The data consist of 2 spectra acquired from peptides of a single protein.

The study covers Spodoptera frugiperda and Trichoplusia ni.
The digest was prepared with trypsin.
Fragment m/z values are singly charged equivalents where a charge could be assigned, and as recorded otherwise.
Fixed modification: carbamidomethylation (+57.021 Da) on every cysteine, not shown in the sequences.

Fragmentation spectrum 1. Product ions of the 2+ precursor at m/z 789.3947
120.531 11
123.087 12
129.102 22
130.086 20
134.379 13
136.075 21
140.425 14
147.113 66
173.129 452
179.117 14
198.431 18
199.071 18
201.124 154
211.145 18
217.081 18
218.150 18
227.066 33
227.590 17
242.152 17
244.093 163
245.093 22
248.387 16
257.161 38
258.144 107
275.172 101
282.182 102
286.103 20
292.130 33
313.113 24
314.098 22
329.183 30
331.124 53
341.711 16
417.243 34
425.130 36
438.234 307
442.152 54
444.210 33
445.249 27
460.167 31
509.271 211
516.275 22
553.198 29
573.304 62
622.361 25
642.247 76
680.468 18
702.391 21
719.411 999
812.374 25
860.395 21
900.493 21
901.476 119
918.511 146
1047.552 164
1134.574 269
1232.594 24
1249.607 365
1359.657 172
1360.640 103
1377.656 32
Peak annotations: 147.11 is y(1) +K, 275.17 is y(2) +Q, 438.23 is y(3) +Y, 509.27 is y(4) +A, 622.36 is y(5) +L, 719.41 is y(6) +P, 918.51 is y(8) +QA, 1047.55 is y(9) +E, 1134.57 is y(10) +S, 1249.61 is y(11) +D, 1377.66 is y(12) +Q, 201.12 is b(2) +SL, 329.18 is b(3) +Q, 444.21 is b(4) +D, 129.10 is y(1)-H2O, 130.09 is y(1)-NH3, 257.16 is y(2)-H2O, 258.14 is y(2)-NH3, 702.39 is y(6)-NH3, 901.48 is y(8)-NH3, 1232.59 is y(11)-NH3, 1359.66 is y(12)-H2O, 1360.64 is y(12)-NH3, 173.13 is a(2), 199.07 is int(SE-H2O), 211.15 is int(PL), 217.08 is int(SE), 242.15 is int(LQ), 244.09 is int(QD), 282.18 is int(APL), 292.13 is int(YQ), 313.11 is int(QDS-H2O), 331.12 is int(QDS), 445.25 is int(PLAY), 460.17 is int(QDSE), 573.30 is int(PLAYQ), 136.08 is Y immonium
Top hit: SLQDSEQAPLAYQK - secure

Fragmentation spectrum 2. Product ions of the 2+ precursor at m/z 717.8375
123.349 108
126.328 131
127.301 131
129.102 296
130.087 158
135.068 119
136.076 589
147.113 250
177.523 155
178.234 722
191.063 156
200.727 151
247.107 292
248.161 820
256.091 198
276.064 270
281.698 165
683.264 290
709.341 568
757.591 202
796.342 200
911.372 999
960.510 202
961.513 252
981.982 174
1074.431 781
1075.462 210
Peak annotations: 147.11 is y(1) +K, 248.16 is y(2) +T, 960.51 is y(8), 276.06 is b(2) +DC, 683.26 is b(6), 796.34 is b(7) +I, 911.37 is b(8) +D, 1074.43 is b(9) +Y, 129.10 is y(1)-H2O, 130.09 is y(1)-NH3, 136.08 is Y immonium
Top hit: DCAQHAIDYITK - secure

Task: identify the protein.
Tetratricopeptide repeat protein 37 (LOC113507019, A0A7E5WZQ4, Trichoplusia ni).

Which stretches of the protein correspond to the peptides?
SLQDSEQAPLAYQK (47-60), DCAQHAIDYITK (653-664).

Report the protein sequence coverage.
The covered part amounts to 26 of 1273 residues (2%).